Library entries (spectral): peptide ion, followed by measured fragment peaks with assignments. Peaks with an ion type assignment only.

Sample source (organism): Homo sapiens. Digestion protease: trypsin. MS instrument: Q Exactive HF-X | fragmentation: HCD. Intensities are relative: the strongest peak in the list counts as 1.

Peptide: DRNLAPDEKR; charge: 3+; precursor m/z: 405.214
productMz=84.082; int=0.746; ann=imm K-NH3
productMz=86.097; int=1.000; ann=imm L/I
productMz=88.040; int=0.216; ann=a1
productMz=112.088; int=0.170; ann=imm R-NH3
productMz=158.092; int=0.101; ann=y1-NH3
productMz=175.119; int=0.753; ann=y1
productMz=207.627; int=0.216; ann=y3-H2O 2+
productMz=303.214; int=0.142; ann=y2
productMz=322.672; int=0.719; ann=y5 2+
productMz=386.177; int=0.576; ann=b3
productMz=432.257; int=0.274; ann=y3
productMz=471.269; int=0.155; ann=a4
productMz=499.262; int=0.853; ann=b4
productMz=542.303; int=0.132; ann=a5
productMz=547.283; int=0.282; ann=y4
productMz=570.299; int=0.302; ann=b5
productMz=644.338; int=0.991; ann=y5
Est. probability: 0.99

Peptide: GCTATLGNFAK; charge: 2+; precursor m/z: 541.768
productMz=84.081; int=0.668; ann=imm K-NH3
productMz=86.097; int=0.778; ann=imm L/I
productMz=120.081; int=0.511; ann=imm F
productMz=129.102; int=0.672; ann=y1-H2O
productMz=130.086; int=0.190; ann=y1-NH3
productMz=133.043; int=0.243; ann=a2
productMz=145.097; int=0.316; ann=internal-TA-CO
productMz=147.113; int=0.490; ann=y1
productMz=155.081; int=0.163; ann=internal-TA-H2O
productMz=161.038; int=0.242; ann=b2
productMz=172.071; int=0.085; ann=internal-GN
productMz=173.092; int=0.354; ann=internal-TA
productMz=187.144; int=0.315; ann=internal-TL-CO
productMz=197.128; int=0.095; ann=internal-TL-H2O
productMz=200.138; int=0.082; ann=y2-H2O
productMz=215.138; int=0.107; ann=internal-TL
productMz=218.150; int=0.284; ann=y2
productMz=244.074; int=0.430; ann=b3-H2O
productMz=262.085; int=0.471; ann=b3
productMz=285.157; int=0.165; ann=internal-LGN
productMz=315.110; int=0.307; ann=b4-H2O
productMz=319.138; int=0.117; ann=internal-GNF
productMz=365.219; int=0.181; ann=y3
productMz=390.177; int=0.090; ann=internal-GNFA
productMz=402.220; int=0.134; ann=y8-H2O 2+
productMz=416.159; int=0.113; ann=b5-H2O
productMz=452.746; int=0.454; ann=y9-H2O 2+
productMz=536.282; int=1.000; ann=y5
productMz=649.368; int=0.527; ann=y6
productMz=750.413; int=0.825; ann=y7
productMz=821.449; int=0.276; ann=y8
Est. probability: 0.99

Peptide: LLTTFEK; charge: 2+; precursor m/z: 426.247
productMz=74.061; int=0.131; ann=imm T
productMz=84.045; int=0.068; ann=imm E-H2O
productMz=84.081; int=0.083; ann=imm K-NH3
productMz=86.097; int=1.000; ann=imm L/I
productMz=102.055; int=0.040; ann=imm E
productMz=120.081; int=0.200; ann=imm F
productMz=129.102; int=0.139; ann=y1-H2O
productMz=130.086; int=0.050; ann=y1-NH3
productMz=147.113; int=0.109; ann=y1
productMz=199.180; int=0.192; ann=a2
productMz=227.175; int=0.047; ann=b2
productMz=258.144; int=0.033; ann=y2-H2O
productMz=276.155; int=0.036; ann=y2
productMz=423.225; int=0.038; ann=y3
productMz=524.264; int=0.019; ann=y4
productMz=625.317; int=0.087; ann=y5
productMz=738.389; int=0.024; ann=y6
Est. probability: 0.99

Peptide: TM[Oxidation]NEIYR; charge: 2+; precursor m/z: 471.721
productMz=74.061; int=0.584; ann=a1
productMz=84.045; int=0.218; ann=imm E-H2O
productMz=86.097; int=1.000; ann=imm L/I
productMz=102.055; int=0.106; ann=imm E
productMz=112.087; int=0.099; ann=imm R-NH3
productMz=129.113; int=0.077; ann=imm R
productMz=136.076; int=0.221; ann=imm Y
productMz=158.092; int=0.111; ann=y1-NH3
productMz=175.119; int=0.918; ann=y1
productMz=185.091; int=0.201; ann=b2-CH4SO
productMz=249.091; int=0.200; ann=b2
productMz=321.155; int=0.070; ann=y2-NH3
productMz=338.183; int=0.225; ann=y2
productMz=439.722; int=0.139; ann=precursor-CH4SO 2+
productMz=451.266; int=0.195; ann=y3
productMz=580.310; int=0.139; ann=y4
productMz=677.327; int=0.068; ann=y5-NH3
productMz=694.351; int=0.832; ann=y5
Est. probability: 0.99